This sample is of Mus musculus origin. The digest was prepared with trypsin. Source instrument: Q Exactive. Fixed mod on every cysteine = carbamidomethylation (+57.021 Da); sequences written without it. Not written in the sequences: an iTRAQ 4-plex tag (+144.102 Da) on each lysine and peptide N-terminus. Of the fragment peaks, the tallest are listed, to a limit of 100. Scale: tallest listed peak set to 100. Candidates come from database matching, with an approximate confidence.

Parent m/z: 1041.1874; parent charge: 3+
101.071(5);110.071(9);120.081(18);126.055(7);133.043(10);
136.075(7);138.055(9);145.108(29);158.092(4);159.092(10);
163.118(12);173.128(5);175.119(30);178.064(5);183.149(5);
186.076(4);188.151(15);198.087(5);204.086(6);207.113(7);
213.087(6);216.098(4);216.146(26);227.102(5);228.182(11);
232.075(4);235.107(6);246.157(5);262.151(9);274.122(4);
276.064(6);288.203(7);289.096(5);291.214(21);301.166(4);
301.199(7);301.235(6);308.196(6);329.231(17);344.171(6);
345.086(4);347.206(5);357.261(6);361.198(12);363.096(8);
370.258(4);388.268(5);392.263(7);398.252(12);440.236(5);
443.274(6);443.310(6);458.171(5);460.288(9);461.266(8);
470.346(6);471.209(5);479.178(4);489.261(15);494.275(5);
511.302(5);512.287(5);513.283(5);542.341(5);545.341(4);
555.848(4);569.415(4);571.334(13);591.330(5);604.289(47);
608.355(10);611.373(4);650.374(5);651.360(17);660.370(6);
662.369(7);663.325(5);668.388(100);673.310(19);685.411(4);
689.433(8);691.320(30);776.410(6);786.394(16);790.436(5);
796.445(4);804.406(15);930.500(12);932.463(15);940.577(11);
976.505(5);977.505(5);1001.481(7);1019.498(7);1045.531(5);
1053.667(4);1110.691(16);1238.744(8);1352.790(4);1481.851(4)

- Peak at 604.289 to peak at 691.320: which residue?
  The spacing comes out at 87.031. That corresponds to serine (S), residue mass 87.032.

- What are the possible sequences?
  ALCDSLQSFEDACQNQGLKPPIWR (confidence 0.99)

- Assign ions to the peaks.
    101.071 imm. Q
  120.081 imm. F
  133.043 imm. C(cam)
  145.108 whole tag
  158.092 y1-17
  159.092 imm. W
  175.119 y1
  188.151 a1
  198.087 internal QS-18
  207.113 internal SF-28
  216.098 internal QS
  216.146 b1
  232.075 internal AC
  235.107 internal SF
  274.122 internal LC
  276.064 internal CD
  289.096 internal CQ
  301.235 a2
  308.196 internal PPI
  329.231 b2
  344.171 y2-17
  345.086 internal CDS-18
  361.198 y2
  363.096 internal CDS
  370.258 internal KP
  443.310 internal GLK
  461.266 a3
  479.178 internal SFED
  489.261 b3
  494.275 internal PPIW
  555.848 y8^2
  571.334 y4
  604.289 b4
  651.360 y5-17
  663.325 a5
  668.388 y5
  673.310 b5-18
  691.320 b5
  776.410 a6
  786.394 b6-18
  804.406 b6
  932.463 b7
  940.577 y6
  1001.481 b8-18
  1019.498 b8
  1053.667 y7
  1110.691 y8
  1238.744 y9
  1352.790 y10